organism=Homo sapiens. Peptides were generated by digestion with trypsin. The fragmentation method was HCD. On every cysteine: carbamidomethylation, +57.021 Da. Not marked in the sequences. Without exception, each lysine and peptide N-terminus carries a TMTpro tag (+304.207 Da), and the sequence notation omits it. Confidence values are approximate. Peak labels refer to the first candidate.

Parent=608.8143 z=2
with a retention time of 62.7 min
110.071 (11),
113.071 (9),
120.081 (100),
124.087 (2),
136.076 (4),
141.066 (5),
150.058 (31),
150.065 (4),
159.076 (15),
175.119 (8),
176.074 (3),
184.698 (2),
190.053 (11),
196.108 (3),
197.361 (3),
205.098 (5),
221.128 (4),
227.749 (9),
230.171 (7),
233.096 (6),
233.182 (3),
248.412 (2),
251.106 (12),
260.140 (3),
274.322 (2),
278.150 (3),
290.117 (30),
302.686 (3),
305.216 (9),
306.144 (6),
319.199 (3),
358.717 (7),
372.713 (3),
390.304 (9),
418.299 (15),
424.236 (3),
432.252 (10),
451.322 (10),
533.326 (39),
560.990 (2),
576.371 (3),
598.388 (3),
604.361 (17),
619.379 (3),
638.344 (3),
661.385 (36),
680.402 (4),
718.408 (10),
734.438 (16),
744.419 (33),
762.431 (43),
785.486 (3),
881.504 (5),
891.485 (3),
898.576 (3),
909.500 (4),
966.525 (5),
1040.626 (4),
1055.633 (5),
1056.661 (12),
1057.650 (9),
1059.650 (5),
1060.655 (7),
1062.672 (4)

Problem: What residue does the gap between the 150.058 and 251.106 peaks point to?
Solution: Gap: 101.048 | Match: threonine (T) | Residue mass: 101.048

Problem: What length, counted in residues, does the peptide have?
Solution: 9 residues.

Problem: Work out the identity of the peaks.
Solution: 150.058 -> y1+, 251.106 -> y2+, 418.299 -> b1+, 533.326 -> b2+, 604.361 -> b3+, 661.385 -> b4+, 762.431 -> b5+, 909.500 -> b6+, 966.525 -> b7+, 233.096 -> y2-H2O+, 290.117 -> y3-H2O+, 744.419 -> b5-H2O+, 891.485 -> b6-H2O+, 390.304 -> a1+, 576.371 -> a3+, 734.438 -> a5+, 881.504 -> a6+, 141.066 -> int GT-H2O, 159.076 -> int GT, 205.098 -> int FG, 306.144 -> int GTF, 120.081 -> imm(F), 305.216 -> intact tag

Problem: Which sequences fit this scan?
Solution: LDAGTFGTM
Posterior probability: 99%
Could also be: none close

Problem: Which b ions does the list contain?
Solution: b1, b2, b3, b4, b5, b6 and b7.